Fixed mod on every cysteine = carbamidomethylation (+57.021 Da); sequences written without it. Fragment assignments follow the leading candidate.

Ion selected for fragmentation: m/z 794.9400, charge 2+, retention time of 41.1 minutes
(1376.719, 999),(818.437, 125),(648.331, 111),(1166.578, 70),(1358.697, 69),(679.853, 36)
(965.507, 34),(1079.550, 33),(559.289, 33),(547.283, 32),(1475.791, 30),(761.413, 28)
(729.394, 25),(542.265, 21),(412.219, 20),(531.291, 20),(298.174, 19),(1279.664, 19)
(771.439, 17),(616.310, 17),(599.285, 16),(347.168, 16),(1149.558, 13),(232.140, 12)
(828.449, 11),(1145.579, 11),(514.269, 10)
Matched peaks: 232.140 -> y(2) +GR, 347.168 -> y(3) +D, 547.283 -> y(5) +TV, 648.331 -> y(6) +T, 761.413 -> y(7) +I, 818.437 -> y(8) +G, 965.507 -> y(9) +F, 1079.550 -> y(10) +N, 1166.578 -> y(11) +S, 1279.664 -> y(12) +L, 1376.719 -> y(13) +P, 1475.791 -> y(14) +V, 771.439 -> b(7), 1149.558 -> y(11)-NH3, 1358.697 -> y(13)-H2O, 679.853 -> y(13)-H2O++, 729.394 -> y(14)-H2O++, 298.174 -> internal-PLS, 412.219 -> internal-PLSN, 559.289 -> internal-PLSNF, 616.310 -> internal-PLSNFG
Interpretation: IVPLSNFGITTVDGR [almost certain, 99%]
Mods: none
Formula: C71H117N19O22
Precursor mass error: +2.1 ppm
Matched intensity: 95%
Cleavages seen: 12 of 14
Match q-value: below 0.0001
Measured neutral mass: 1587.865 Da
Residues the ladder does not order: T11-V12, G14-R15

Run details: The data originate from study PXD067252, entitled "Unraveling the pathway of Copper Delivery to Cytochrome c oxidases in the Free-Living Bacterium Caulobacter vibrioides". The sample derives from Caulobacter vibrioides NA1000. Sample details: strain: NA1000; material: whole cells. The enzyme used for digestion was trypsin. The instrument was timsTOF Pro.